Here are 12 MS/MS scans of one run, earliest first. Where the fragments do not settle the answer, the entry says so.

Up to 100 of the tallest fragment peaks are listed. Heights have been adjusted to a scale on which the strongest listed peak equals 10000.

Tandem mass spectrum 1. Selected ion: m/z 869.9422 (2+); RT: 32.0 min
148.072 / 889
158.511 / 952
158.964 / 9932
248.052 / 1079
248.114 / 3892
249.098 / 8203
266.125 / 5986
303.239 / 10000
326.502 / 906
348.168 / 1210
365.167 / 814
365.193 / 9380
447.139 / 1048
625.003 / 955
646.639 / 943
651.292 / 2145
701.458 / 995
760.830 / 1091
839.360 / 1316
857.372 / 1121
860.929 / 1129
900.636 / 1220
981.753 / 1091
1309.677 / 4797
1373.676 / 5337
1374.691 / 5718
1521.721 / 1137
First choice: QHVPVFVSEQM(+15.99)VGHK via the M+1 peak (0.60); or another sequence or form (0.40)
Observed mass: 1737.870 Da (M+1 peak)
Fragment ions:
y12 1373.676
b2 266.125
b3 365.193
b2-H2O 248.114
b2-NH3 249.098
b3-NH3 348.168
p-NH3^2 860.929
y12 iso1 1374.691

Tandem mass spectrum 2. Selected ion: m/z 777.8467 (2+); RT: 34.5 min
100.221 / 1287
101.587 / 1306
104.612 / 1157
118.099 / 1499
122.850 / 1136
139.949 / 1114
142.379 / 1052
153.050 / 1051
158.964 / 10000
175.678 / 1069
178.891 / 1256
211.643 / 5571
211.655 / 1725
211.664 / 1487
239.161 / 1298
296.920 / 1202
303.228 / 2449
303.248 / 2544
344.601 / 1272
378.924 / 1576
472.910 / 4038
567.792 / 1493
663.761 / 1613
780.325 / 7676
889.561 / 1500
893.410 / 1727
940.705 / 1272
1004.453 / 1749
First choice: ATSGDTQLGGNDFDR via the M+1 peak (0.60); or another sequence or form (0.40)
Observed mass: 1553.679 Da (M+1 peak)
Fragment ions:
y7 780.325
y8 893.410
y9-NH3 1004.453

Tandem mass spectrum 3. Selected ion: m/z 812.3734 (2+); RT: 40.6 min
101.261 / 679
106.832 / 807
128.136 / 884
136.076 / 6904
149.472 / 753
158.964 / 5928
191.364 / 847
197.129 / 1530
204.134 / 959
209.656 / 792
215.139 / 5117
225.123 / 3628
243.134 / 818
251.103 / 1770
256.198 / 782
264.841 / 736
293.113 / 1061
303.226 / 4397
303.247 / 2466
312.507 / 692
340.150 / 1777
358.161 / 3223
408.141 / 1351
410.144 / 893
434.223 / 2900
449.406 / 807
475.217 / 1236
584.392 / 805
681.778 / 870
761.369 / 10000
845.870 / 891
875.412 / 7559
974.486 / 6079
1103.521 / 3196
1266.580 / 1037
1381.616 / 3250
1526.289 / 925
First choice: ELDYEVNPTQ(+0.98)TEGK (0.95)
Protein: Photosystem II assembly factor Ycf39 (ycf39, P74429)
Observed mass: 1622.732 Da
Fragment ions:
y2 204.134
y4 434.223
y7 761.369
y8 875.412
y9 974.486
y10 1103.521
y11 1266.580
y12 1381.616
b2 243.134
b3 358.161
b2-H2O 225.123
b3-H2O 340.150
a2 215.139
int YE 293.113
int DYE 408.141
imm(Y) 136.076

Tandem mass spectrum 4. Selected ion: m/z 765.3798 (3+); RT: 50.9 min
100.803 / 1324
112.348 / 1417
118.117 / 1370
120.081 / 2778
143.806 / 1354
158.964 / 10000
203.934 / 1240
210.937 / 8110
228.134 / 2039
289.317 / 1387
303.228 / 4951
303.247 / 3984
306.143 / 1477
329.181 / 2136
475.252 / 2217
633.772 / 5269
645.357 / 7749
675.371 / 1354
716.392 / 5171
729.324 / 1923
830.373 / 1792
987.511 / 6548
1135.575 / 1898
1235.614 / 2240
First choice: VQM(+15.99)EPQTQVTFGDVAGIEQAK via the M+2 peak (0.90)
Protein: ATP-dependent zinc metalloprotease FtsH 3 (ftsH3, P72991)
Observed mass: 2293.118 Da (M+2 peak)
Fragment ions:
y4 475.252
y6 645.357
y7 716.392
y10 987.511
b2 228.134
b6 729.324
b7 830.373
y3-NH3 329.181
int TFG 306.143
imm(F) 120.081

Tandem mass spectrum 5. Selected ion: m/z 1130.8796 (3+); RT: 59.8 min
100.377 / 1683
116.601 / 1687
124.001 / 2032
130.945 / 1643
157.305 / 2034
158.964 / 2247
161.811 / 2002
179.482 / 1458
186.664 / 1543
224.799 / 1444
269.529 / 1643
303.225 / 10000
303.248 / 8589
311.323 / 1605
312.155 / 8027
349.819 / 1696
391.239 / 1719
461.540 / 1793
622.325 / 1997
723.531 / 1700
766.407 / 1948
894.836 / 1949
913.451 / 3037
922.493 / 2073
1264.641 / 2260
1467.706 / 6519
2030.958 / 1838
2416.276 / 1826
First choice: VDTIHTVGVENVDSGSPVDPENTLYQMASVSK via the M+2 peak (0.60); or another sequence or form (0.40)
Observed mass: 3389.617 Da (M+2 peak)
Fragment ions:
y6 622.325
y8 913.451
y13 1467.706
b7 766.407
b9 922.493
b12 1264.641
int PVD 312.155

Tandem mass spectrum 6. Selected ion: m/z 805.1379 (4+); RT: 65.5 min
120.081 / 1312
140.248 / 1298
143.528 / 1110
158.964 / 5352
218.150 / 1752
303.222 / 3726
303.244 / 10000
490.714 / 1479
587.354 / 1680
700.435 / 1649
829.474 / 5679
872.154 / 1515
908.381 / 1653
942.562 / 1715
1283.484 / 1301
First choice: VNYNGFSGSASGVNTNNFAENELELVQAAAK via the M+2 peak (0.60); or another sequence or form (0.40)
Observed mass: 3216.522 Da (M+2 peak)
Fragment ions:
y2 218.150
y6 587.354
y7 700.435
y8 829.474
y9 942.562
b9-H2O 908.381
imm(F) 120.081

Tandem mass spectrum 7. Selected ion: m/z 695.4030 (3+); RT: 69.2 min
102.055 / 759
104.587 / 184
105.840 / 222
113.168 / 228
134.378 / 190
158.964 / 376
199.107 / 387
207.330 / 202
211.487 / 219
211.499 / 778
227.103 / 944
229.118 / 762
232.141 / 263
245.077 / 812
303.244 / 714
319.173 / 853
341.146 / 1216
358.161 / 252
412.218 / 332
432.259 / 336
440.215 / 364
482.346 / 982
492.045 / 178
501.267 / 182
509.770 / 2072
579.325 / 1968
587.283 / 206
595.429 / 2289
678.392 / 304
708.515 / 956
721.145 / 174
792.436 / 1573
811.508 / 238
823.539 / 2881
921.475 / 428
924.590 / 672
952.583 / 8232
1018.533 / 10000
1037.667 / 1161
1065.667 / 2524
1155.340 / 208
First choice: RVLLILDEIPENVFLSGR via the M+1 peak (0.99)
Protein: Large ribosomal subunit protein uL4 (rplD, P73319)
Observed mass: 2083.187 Da (M+1 peak)
Fragment ions:
y2 232.141
y3 319.173
y4 432.259
y5 579.325
y6 678.392
y7 792.436
y8 921.475
y9 1018.533
y9^2 509.770
b4 482.346
b5 595.429
b6 708.515
b7 823.539
b8 952.583
b9 1065.667
a8 924.590
a9 1037.667
int PE-CO 199.107
int PE 227.103
int LD 229.118
int DE 245.077
int PEN 341.146
int LDE 358.161
int PENV 440.215
int PENVF 587.283
imm(E) 102.055

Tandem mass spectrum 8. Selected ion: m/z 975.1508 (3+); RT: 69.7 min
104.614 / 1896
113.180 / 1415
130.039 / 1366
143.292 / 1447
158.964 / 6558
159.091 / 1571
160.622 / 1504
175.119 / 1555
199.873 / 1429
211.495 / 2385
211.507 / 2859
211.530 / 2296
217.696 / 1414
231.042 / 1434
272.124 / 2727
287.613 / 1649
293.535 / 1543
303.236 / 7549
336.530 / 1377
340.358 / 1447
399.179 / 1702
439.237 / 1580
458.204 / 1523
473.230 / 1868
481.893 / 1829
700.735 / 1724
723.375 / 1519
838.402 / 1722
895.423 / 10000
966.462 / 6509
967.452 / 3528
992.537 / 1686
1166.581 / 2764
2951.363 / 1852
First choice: SLLYSDVTRPGGN(+0.98)MYTTRRYAAC(+57.02)IR via the M+1 peak (0.45); or SLLYSDVTRPGGNMYTTRRYAAC(+57.02)IR via the M+2 peak (0.10); or another sequence or form (0.45)
Either deamidation, or the instrument picked a heavier isotope.
Observed mass: 2922.431 Da (M+1 peak)
Fragment ions for the leading candidate:
y1 175.119

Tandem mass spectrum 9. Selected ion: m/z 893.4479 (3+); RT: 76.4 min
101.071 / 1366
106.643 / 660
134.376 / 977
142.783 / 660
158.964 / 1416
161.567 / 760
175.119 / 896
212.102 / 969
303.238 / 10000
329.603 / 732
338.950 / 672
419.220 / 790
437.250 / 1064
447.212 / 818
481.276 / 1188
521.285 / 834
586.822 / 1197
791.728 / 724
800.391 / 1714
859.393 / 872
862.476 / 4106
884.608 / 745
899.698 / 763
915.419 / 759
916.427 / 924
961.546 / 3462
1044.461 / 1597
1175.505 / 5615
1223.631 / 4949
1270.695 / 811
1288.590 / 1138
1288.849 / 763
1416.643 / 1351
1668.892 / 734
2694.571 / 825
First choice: NGVHIIDLVQTAQLMEDAYEYVR via the M+1 peak (0.99)
Protein: Small ribosomal subunit protein uS2 (rpsB, P74071)
Observed mass: 2677.322 Da (M+1 peak)
Fragment ions:
y1 175.119
y3 437.250
y6 800.391
y7 915.419
y8 1044.461
y9 1175.505
y10 1288.590
y11 1416.643
b5 521.285
b8 862.476
b9 961.546
b9^2 481.276
b11-H2O^2 586.822
imm(Q) 101.071
y7 iso1 916.427

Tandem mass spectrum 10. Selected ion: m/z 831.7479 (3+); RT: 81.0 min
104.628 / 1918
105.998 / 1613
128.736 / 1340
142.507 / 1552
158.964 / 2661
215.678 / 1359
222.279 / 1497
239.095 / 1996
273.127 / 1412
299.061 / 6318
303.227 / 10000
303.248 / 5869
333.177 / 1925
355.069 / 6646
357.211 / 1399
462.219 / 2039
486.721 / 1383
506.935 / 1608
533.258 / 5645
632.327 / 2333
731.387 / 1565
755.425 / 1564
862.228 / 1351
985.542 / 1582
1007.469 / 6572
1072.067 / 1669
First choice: KEVDAVISAAIDC(+57.02)IM(+15.99)EVVAEGEK via the M+1 peak (0.90)
Protein: DNA-binding protein HU (hup, P73418)
Observed mass: 2492.222 Da (M+1 peak)
Fragment ions:
y3 333.177
y4 462.219
y5 533.258
y6 632.327
y7 731.387
y9 1007.469
b3 357.211
b7 755.425

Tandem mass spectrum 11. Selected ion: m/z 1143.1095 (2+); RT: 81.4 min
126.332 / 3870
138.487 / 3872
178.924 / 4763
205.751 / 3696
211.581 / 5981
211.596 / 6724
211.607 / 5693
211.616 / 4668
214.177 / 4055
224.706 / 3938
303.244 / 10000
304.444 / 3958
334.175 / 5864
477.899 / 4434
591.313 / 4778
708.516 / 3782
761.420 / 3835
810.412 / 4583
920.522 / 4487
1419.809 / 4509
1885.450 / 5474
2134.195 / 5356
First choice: YGIIVLDTSVVDLAFSPEFAK via the M+1 peak (0.40); or another sequence or form (0.60)
Observed mass: 2284.204 Da (M+1 peak)
Fragment ions:
y5 591.313
b3 334.175

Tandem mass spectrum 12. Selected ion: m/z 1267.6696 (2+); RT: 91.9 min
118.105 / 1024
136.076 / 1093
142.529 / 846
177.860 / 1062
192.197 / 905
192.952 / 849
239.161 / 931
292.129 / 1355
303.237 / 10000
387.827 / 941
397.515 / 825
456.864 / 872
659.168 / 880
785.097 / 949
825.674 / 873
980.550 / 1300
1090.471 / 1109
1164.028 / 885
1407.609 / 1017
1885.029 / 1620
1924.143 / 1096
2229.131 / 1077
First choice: YQASAQPFLVFGMLATGLALGHAGI via the M+1 peak (0.60); or another sequence or form (0.40)
Observed mass: 2533.325 Da (M+1 peak)
Fragment ions:
y11 980.550
y19 1885.029
b2 292.129
imm(Y) 136.076

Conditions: The specimen is from Synechocystis sp. PCC 6803. The study examines how chlorophyll synthase (ChlG) associates with Ycf39 and the high-light-inducible proteins HliC and HliD during photosystem II biogenesis in Synechocystis. FLAG-tagged ChlG complexes were pulled down from thylakoid membranes and quantified by mass spectrometry against 15N-labelled artificial protein standards. The deposited runs are two replicate pulldowns from the HliC knock-out strain after a shift to high light. Thylakoid membranes solubilized with dodecyl-maltoside and glycol-diosgenin; anti-FLAG immunoaffinity purification of FLAG-ChlG; eluate spiked with 15N-labelled concatenated peptide standard; Lys-C/trypsin digestion; LC-MS/MS on Q Exactive HF. Proteins were proteolysed with trypsin. Analysis was carried out on Q Exactive HF.